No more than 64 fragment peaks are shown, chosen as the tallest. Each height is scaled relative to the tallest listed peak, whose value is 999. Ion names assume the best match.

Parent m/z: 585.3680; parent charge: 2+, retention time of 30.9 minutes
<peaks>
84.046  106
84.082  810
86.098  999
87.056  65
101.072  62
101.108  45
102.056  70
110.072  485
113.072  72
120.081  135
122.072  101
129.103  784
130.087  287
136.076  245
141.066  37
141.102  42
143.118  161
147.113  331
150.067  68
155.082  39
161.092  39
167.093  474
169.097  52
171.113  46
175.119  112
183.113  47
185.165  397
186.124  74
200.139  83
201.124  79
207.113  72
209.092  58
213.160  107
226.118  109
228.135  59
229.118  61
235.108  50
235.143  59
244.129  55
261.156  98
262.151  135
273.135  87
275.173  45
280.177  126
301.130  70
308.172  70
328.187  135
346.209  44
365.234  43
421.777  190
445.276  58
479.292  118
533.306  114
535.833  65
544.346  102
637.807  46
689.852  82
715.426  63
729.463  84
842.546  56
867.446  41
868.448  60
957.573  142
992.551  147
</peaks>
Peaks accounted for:
ion	m/z
y1 +K	147.113
y3 +GA	275.173
y4 +A	346.209
y5 +V	445.276
y6 +V	544.346
y7 +K(+57.02)	729.463
y7(2+)	365.234
y8 +I	842.546
y8(2+)	421.777
y9 +D	957.573
y9(2+)	479.292
y10(2+) +I	535.833
b2 +VI	213.160
b3 +D	328.187
y1-18	129.103
y1-17	130.087
y2-18	200.139
y2-17	201.124
a2	185.165
int VAG	228.135
imm. K-17	84.082
imm. L/I	86.098
imm. K	101.108
Match: VIDIK(+57.02)VVAGAK
Reliability: fairly confident, 90%
Other candidates: none in contention
Chemical formula: C53H96N14O15
Mass error: +3.0 ppm
Intensity explained: 55%
Backbone bonds with an ion: 9 of 10
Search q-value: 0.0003
Source protein: Pyruvate carboxylase, mitochondrial (PC, P11498)
Residues: 1120-1130
Taxon: Homo sapiens
Observed mass: 1168.721 Da
Residues whose order the peaks leave open: G9-A10

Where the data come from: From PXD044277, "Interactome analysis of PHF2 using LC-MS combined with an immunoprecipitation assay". Material from Homo sapiens was analysed. Experimental condition: strain: HepG2; material: cells; genotype: overexpression of Flag/SBP-tagged PHF2; extract: streptavidin affinity pull-down; treatment: bait: Flag/SBP-PHF2. Cleaved with trypsin. Instrument = Q Exactive; fragmentation = HCD.